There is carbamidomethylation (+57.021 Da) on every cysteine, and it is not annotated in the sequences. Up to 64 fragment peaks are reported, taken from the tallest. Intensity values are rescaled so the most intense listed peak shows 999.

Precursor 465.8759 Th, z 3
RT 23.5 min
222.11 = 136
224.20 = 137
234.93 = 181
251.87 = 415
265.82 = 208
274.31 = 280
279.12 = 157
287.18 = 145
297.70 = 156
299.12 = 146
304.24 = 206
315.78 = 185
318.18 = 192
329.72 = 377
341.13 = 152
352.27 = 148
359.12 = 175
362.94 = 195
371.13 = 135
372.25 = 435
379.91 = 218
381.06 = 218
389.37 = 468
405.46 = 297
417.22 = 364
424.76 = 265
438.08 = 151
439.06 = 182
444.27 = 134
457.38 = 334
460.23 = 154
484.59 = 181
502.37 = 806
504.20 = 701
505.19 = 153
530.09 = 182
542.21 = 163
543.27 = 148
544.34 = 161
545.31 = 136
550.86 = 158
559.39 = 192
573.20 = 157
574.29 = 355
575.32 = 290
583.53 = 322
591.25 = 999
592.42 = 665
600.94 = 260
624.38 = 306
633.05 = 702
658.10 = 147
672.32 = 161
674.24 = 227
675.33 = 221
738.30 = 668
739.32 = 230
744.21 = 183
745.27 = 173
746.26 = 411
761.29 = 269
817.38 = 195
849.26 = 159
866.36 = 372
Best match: MM[Oxidation]NHQFSSLER
Assignment confidence: 50%
Alternative assignments: M[Oxidation]MNHQFSSLER (confidence 45%)
Protein match: Aerobic glycerol-3-phosphate dehydrogenase (glpD, P18158)
Protein positions: 1-11
Fragment assignments, taking the likeliest candidate: 304.24 is y2, 329.72 is b5 2+, 417.22 is y3, 502.37 is y8 2+, 504.20 is y4, 505.19 is y4 iso1, 530.09 is b4, 559.39 is y9 2+, 591.25 is y5, 633.05 is y10 2+, 658.10 is b5, 738.30 is y6, 739.32 is y6 iso1, 866.36 is y7

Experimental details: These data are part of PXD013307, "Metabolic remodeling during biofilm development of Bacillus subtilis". Source organism: Bacillus subtilis subsp. subtilis NCIB 3610 = ATCC 6051 = DSM 10. Experimental condition: strain: NCIB 3610; material: pellicle biofilm cells; time: 28 h. Proteins were subjected to digestion with trypsin. The fragments were produced by HCD. Fragments were measured at unit resolution, so match them within 0.5 m/z.